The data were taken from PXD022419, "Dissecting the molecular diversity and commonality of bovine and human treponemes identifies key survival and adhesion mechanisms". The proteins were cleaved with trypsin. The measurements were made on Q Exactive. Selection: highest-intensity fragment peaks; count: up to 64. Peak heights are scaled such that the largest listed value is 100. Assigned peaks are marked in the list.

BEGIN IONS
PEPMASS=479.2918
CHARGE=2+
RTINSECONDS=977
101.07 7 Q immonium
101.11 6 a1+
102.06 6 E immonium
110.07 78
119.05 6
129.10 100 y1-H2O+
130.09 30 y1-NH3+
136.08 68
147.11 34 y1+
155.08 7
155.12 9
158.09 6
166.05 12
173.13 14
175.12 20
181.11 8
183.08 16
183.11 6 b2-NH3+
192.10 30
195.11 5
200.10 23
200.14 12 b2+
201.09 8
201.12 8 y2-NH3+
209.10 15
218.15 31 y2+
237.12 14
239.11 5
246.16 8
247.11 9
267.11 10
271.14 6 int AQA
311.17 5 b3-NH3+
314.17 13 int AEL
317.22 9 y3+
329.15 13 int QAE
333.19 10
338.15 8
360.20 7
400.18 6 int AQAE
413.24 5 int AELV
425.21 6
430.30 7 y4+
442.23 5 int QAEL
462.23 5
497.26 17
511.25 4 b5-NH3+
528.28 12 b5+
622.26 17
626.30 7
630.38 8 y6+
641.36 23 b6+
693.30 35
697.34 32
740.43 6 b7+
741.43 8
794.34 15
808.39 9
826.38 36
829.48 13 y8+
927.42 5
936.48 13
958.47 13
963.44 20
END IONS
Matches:
1) KAQAELVAK, probability 0.99
Calculated monoisotopic mass: 956.5655 Da | Precursor error: +3.7 ppm | Explained intensity: 37% | Bonds covered: 7 of 8 | Precursor neutral mass: 956.569 Da | Residues whose order the peaks leave open: A4-E5
Probably co-isolated: AQSLAHEAEHNAR (3+), giving y1+ 175.12, b2+ 200.10, y2+ 246.16, y3+ 360.20, y4+ 497.26, y5+ 626.30, y6+ 697.34, y7+ 826.38, y8+ 963.44